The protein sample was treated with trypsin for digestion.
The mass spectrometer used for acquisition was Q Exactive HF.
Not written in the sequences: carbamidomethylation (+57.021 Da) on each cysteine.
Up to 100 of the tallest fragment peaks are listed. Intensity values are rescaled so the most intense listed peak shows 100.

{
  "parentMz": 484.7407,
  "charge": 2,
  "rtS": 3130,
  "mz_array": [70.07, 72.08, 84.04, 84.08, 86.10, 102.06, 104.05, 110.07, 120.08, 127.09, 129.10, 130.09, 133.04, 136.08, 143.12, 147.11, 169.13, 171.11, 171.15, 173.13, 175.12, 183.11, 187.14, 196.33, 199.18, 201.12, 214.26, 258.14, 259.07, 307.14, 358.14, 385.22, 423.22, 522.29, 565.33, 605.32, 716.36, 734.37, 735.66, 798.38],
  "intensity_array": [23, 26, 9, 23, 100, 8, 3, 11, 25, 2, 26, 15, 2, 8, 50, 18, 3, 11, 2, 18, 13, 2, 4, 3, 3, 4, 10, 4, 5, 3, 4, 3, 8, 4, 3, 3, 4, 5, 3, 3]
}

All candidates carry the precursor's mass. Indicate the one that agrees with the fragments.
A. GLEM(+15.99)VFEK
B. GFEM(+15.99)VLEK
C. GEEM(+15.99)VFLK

It's A: GLEM(+15.99)VFEK. Matched fragment ions of the b and y series: 5 for A, 1 for B and 1 for C.

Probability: 95%
Interpreted peaks: immonium L/I at 86.10; a2 at 143.12; y1-H2O at 129.10; immonium V at 72.08; immonium F at 120.08; immonium K-NH3 at 84.08; y1 at 147.11; y1-NH3 at 130.09; b2 at 171.11; immonium E-H2O at 84.04; immonium E at 102.06; y3 at 423.22; y6-CH4SO at 734.37; y2-H2O at 258.14; y4 at 522.29; y5-CH4SO at 605.32; immonium M at 104.05; y6 at 798.38